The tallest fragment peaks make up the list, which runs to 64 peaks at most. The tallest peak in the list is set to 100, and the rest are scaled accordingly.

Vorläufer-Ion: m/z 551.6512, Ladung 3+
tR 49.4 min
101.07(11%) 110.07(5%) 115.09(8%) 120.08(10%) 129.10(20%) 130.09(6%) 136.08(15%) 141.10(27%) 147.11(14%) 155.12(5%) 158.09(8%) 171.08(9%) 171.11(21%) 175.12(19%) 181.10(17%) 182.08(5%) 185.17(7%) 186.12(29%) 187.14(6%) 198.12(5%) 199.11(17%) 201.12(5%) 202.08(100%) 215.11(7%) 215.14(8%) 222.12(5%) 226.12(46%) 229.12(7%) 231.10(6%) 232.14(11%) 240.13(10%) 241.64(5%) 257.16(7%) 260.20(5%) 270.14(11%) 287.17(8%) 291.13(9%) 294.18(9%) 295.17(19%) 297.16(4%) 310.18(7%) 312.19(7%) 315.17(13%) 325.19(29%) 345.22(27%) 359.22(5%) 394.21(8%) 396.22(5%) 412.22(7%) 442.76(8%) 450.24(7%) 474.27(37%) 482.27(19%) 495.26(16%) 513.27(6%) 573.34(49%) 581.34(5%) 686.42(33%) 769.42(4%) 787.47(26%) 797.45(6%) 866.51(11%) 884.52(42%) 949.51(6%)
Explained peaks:
175.12: y1 +R
232.14: y2 +G
345.22: y3 +I
474.27: y4 +E
573.34: y5 +V
287.17: y5++
686.42: y6 +L
787.47: y7 +T
884.52: y8 +P
442.76: y8++
186.12: b1 +[Carbamidomethyl]-K
257.16: b2 +A
482.27: b4 +PQ
241.64: b4++
581.34: b5 +V
769.42: b7 +ST
158.09: y1-NH3
215.11: y2-NH3
866.51: y8-H2O
240.13: b2-NH3
120.08: b2-H2O++
949.51: b9-H2O
171.11: int(IG)
181.10: int(TP-H2O)
187.14: int(TL-CO)
198.12: int(PQ-CO)
199.11: int(TP)
201.12: int(VE-CO)
215.14: int(TL)
226.12: int(PQ)
229.12: int(VE)
294.18: int(PTL-H2O)
297.16: int(APQ)
312.19: int(PTL)
315.17: int(QVS)
325.19: int(PQV)
396.22: int(APQV)
412.22: int(PQVS)
513.27: int(PQVST)
101.07: imm Q
Candidate sequences: {"[Carbamidomethyl]-KAPQVSTPTLVEIGR": "85%", "other": "15%"}
Formula: C72H125N21O23; Calculated monoisotopic mass: 1651.9257 Da; Share of listed intensity explained: 65%; Cleavages seen: 12 of 14; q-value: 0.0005; Protein match: Albumin (ALB, P35747); Protein positions: 437-451; Precursor neutral mass: 1651.932 Da; Residues whose order the peaks leave open: P3-Q4, S6-T7

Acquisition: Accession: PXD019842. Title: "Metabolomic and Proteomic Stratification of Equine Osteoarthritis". The origin of the sample is Equus caballus. The digest was prepared with trypsin. The mass spectrometer used for acquisition was Q Exactive.